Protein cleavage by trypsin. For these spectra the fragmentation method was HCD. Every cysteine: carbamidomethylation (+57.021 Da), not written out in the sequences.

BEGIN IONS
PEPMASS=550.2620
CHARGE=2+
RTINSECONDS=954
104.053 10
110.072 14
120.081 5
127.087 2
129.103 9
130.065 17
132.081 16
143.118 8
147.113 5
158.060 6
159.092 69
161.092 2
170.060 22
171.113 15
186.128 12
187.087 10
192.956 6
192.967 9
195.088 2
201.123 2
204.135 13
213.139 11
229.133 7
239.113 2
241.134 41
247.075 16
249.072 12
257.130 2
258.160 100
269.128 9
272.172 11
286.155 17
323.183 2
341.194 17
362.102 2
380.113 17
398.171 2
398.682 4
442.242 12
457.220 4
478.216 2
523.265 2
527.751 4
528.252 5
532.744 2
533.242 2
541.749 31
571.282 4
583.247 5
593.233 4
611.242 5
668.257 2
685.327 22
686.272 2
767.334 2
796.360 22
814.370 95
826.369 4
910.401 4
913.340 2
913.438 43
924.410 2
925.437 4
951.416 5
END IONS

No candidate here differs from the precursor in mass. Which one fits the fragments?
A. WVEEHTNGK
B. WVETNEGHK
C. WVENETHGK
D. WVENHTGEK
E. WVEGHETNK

C fits best. The b and y ions that match come to 7 for A, 7 for B, 10 for C, 8 for D and 6 for E.

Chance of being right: 0.99
Ion assignments: y1 = 147.113 | y2 = 204.135 | y3 = 341.194 | y4 = 442.242 | y5 = 571.282 | y6 = 685.327 | y7 = 814.370 | y8 = 913.438 | y8++ = 457.220 | b2 = 286.155 | y1-H2O = 129.103 | y3-H2O = 323.183 | y7-H2O = 796.360 | y7-H2O++ = 398.682 | a2 = 258.160 | parent-NH3++ = 541.749 | HG internal = 195.088 | TH internal = 239.113 | immonium H = 110.072 | immonium W = 159.092